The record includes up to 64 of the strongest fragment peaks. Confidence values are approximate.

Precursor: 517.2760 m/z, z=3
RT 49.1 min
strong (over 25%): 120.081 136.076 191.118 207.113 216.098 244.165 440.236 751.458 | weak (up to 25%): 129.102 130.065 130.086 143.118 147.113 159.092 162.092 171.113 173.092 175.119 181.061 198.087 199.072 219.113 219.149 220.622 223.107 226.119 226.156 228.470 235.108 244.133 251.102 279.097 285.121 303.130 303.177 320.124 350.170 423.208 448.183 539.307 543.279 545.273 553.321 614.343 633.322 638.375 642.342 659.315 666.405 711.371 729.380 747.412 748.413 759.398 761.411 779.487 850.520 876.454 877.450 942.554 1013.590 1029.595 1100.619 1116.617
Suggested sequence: AFSQSSYLIIHQR (very likely)
Mods: none
Theoretical neutral mass: 1548.8049 Da
Precursor mass error: +0.8 ppm
Intensity explained: 59%
Observed mass: 1548.806 Da
Fragment matches: 120.081 is imm(F), 136.076 is imm(Y), 175.119 is y1, 191.118 is a2, 198.087 is internal SQ-H2O, 207.113 is internal FS-CO, 216.098 is internal SQ, 219.113 is b2, 220.622 is y3 2+, 223.107 is internal SY-CO, 235.108 is internal FS, 251.102 is internal SY, 285.121 is internal SQS-H2O, 303.130 is internal SQS, 303.177 is y2, 423.208 is y3-NH3, 440.236 is y3, 553.321 is y4, 666.405 is y5, 779.487 is y6, 942.554 is y7, 1116.617 is y9
Looks chimeric with: GLDKEVSYNWDPK, 3+, precursor 517.59. Ions: 147.113 is y1, 171.113 is b2, 244.165 is y2, 543.279 is b5, 545.273 is y4, 642.342 is b6, 659.315 is y5, 729.380 is b7

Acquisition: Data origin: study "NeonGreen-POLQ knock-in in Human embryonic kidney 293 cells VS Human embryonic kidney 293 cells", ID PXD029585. Source organism: Homo sapiens. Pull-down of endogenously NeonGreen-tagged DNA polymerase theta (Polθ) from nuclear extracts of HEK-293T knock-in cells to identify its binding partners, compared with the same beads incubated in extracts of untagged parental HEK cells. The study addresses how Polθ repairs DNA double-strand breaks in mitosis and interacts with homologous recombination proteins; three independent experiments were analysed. Conditions of this sample: strain: HEK-293T; material: nuclear extract; extract: mNeonGreen-Trap immunoprecipitation. The protein sample was treated with trypsin for digestion. Mass spectrometer Orbitrap Exploris 480, fragmentation HCD.